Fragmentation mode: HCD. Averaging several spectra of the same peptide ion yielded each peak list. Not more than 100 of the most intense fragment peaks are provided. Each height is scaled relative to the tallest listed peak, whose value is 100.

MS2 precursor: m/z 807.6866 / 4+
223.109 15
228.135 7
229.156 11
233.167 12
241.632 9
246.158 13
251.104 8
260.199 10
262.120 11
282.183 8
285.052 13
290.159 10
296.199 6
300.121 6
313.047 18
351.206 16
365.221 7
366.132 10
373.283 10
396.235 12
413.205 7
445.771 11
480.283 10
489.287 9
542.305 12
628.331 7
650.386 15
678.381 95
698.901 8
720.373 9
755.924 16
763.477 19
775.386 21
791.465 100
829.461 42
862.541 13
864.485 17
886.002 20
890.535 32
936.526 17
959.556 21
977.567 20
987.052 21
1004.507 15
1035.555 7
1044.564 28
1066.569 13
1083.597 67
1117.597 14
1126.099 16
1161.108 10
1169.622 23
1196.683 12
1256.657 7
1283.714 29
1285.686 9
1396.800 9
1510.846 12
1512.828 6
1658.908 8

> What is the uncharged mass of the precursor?
3226.717 Da, from (m/z − 1.00728) × 4.

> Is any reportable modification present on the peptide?
No, there is none to report.

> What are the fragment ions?
260.199 = y2; 373.283 = y3; 1083.597 = y9; 542.305 = y9 2+; 1196.683 = y10; 1283.714 = y11; 1396.800 = y12; 698.901 = y12 2+; 1510.846 = y13; 755.924 = y13 2+; 829.461 = y14 2+; 886.002 = y15 2+; 936.526 = y16 2+; 987.052 = y17 2+; 1044.564 = y18 2+; 1126.099 = y19 2+; 1169.622 = y20 2+; 241.632 = b4 2+; 290.159 = b5 2+; 678.381 = b6; 791.465 = b7; 396.235 = b7 2+; 890.535 = b8; 445.771 = b8 2+; 977.567 = b9; 489.287 = b9 2+; 628.331 = b11 2+; 1066.569 = y9-NH3; 1035.555 = y18-H2O 2+; 1161.108 = y20-NH3 2+; 959.556 = b9-H2O; 480.283 = b9-H2O 2+; 720.373 = b13-H2O 2+; 650.386 = a6; 763.477 = a7; 862.541 = a8; 223.109 = internal-SY-CO; 228.135 = internal-NL; 251.104 = internal-SY; 262.120 = internal-FN; 366.132 = internal-SYD

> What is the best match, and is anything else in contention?
RPMPPVIVSYDTTLFNLSLPNNRNDLLK
Confidence: very strong, 99%